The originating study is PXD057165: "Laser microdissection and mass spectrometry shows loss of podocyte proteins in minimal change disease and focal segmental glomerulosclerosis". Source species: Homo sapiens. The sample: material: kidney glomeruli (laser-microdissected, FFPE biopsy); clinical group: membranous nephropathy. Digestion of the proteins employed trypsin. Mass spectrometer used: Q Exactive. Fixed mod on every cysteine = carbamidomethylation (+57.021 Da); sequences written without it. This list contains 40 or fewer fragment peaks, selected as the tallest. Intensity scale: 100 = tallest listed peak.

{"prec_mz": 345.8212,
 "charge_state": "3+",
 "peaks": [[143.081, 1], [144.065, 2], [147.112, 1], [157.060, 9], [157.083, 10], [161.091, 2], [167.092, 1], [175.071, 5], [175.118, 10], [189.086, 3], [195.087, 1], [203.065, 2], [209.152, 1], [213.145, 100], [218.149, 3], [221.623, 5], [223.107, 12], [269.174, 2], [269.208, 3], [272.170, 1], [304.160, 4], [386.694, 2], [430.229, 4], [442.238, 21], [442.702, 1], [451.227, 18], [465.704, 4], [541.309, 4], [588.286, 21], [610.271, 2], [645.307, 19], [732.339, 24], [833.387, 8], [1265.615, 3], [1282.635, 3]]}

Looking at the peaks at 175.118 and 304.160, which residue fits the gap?
Gap: 129.042 | Match: glutamate (E) | Residue mass: 129.043

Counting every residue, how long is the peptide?
Residues: 9.

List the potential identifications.
- SDTSGHFER (prob. 99%)

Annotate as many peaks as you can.
  175.071 a(2)
  175.118 y(1)
  203.065 b(2)
  304.160 y(2)
  451.227 y(3)
  465.704 y(8)-H2O 2+
  588.286 y(4)
  645.307 y(5)
  732.339 y(6)
  833.387 y(7)

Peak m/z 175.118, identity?
Ion y(1) is the peak at m/z 175.118: the last residue (R), charge 1+.